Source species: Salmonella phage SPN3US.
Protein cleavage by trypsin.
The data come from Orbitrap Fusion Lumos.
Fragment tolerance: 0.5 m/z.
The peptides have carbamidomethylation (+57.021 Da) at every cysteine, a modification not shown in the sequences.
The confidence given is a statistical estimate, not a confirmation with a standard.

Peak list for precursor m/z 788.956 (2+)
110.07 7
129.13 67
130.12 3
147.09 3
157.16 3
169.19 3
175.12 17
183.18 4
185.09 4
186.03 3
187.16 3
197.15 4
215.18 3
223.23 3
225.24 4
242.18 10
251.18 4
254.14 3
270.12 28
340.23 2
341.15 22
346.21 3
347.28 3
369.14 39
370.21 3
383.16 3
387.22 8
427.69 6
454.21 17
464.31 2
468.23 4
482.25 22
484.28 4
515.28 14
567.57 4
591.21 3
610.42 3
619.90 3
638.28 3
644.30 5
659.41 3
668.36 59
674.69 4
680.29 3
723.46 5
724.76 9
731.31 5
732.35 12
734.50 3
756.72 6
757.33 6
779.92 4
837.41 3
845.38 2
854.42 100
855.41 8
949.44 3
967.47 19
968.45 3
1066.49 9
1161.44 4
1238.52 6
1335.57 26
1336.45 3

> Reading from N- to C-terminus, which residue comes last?
Arginine (R).

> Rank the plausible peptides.
LKPGDVLPIEKPDR (99%)

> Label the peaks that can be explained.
[(854.42, "y7"), (668.36, "y12++"), (369.14, "y3-H2O"), (1335.57, "y12"), (967.47, "y8"), (175.12, "y1"), (515.28, "y4"), (732.35, "y13++"), (242.18, "b2"), (1066.49, "y9"), (387.22, "y3"), (855.41, "y7 isotope"), (427.69, "y7++"), (757.33, "y6"), (1238.52, "y11"), (644.30, "y5"), (723.46, "b7"), (225.24, "b2-NH3"), (779.92, "p-H2O++"), (484.28, "y8++"), (610.42, "b6"), (619.90, "y11++"), (949.44, "y8-H2O"), (837.41, "y7-NH3"), (157.16, "y1-H2O"), (968.45, "y8 isotope"), (1336.45, "y12 isotope")]

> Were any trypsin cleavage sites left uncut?
The peptide contains none.

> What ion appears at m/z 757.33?
The peak at m/z 757.33 is the ion y6, which here means the last 6 residues (IEKPDR), charge 1+.